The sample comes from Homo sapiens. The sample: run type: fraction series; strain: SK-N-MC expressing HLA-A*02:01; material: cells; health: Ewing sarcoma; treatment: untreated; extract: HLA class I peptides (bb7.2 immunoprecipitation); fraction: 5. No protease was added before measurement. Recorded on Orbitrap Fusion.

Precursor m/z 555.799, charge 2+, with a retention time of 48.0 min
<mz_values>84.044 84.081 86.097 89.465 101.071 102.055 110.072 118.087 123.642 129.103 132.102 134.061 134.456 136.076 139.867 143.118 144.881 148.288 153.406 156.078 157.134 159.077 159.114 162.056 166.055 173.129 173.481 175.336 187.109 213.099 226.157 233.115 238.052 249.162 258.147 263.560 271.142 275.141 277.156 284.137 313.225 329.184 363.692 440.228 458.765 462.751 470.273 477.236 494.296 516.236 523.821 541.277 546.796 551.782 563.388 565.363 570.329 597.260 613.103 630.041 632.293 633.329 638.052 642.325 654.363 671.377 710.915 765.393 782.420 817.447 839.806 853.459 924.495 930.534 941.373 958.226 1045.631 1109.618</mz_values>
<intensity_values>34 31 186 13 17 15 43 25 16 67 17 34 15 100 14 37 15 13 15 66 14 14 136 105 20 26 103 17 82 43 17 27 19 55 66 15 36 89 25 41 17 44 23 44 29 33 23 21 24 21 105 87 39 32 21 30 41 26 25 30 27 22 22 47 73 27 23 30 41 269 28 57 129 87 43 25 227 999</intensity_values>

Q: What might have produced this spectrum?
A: SVAAQLTGVAGH - 0.99

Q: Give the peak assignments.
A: 84.044 (immonium Q-NH3); 86.097 (immonium L/I); 101.071 (immonium Q); 110.072 (immonium H); 156.078 (y1); 159.114 (a2); 187.109 (b2); 213.099 (y2); 258.147 (b3); 271.142 (y6²⁺); 284.137 (y3); 329.184 (b4); 440.228 (y5); 462.751 (y10²⁺); 541.277 (y6); 546.796 (precursor-H2O²⁺); 570.329 (b6); 654.363 (y7); 671.377 (b7); 765.393 (y8-NH3); 782.420 (y8); 853.459 (y9); 924.495 (y10)

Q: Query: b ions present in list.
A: b2, b3, b4, b6 and b7.

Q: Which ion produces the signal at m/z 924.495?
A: You are looking at y10 at m/z 924.495, which corresponds to the last 10 residues (AAQLTGVAGH), charge 1+.